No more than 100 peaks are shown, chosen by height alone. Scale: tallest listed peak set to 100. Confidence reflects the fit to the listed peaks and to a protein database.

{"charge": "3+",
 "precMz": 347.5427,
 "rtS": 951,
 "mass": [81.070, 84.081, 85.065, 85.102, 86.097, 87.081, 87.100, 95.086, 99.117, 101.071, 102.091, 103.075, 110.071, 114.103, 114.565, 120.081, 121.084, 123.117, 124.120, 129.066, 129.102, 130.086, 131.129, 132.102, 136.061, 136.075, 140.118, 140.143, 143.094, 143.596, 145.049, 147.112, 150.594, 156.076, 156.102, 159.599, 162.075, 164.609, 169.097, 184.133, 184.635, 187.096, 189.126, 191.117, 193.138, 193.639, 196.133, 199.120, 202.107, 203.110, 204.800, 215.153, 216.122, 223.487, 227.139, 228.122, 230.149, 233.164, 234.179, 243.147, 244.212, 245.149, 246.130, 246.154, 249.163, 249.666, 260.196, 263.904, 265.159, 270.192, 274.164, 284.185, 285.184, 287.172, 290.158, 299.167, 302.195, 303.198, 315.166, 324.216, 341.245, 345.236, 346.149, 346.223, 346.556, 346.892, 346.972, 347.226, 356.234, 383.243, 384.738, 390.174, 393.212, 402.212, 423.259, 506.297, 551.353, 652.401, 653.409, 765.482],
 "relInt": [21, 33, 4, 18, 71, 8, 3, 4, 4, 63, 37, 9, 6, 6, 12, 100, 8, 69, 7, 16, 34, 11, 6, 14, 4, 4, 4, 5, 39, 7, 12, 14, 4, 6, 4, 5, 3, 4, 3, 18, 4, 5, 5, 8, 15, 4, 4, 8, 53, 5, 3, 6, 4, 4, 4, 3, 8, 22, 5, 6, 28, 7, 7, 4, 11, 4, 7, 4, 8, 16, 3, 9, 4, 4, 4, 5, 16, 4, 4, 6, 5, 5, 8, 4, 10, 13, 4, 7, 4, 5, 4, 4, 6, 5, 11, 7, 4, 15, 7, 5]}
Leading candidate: GAFLTKYLK (prob. 99%)
Chemical formula: C51H81N11O12
Theoretical neutral mass: 1039.6066 Da
Explained intensity: 36%
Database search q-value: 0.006
Precursor neutral mass: 1039.606 Da
Order not shown by the fragments: G1-A2
Annotated peaks:
147.112  y1
260.196  y2
423.259  y3
551.353  y4
652.401  y5
765.482  y6
383.243  y6 2+
129.066  b2
129.102  y1-H2O
130.086  y1-NH3
101.071  a2
393.212  internal TKY
506.297  internal LTKY
84.081  imm. K-NH3
86.097  imm. L/I
120.081  imm. F
136.075  imm. Y
87.100  imm. L/I M+1
121.084  imm. F M+1
653.409  y5 M+1

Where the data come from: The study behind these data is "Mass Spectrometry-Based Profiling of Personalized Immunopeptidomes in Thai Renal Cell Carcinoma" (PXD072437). The sample comes from Homo sapiens. The sample: material: kidney tumour tissue; clinical group: renal cell carcinoma; extract: HLA class I immunopeptides (W6/32 immunoprecipitation); fraction: 5. There was no protease digestion in this experiment. Source instrument: Q Exactive HF.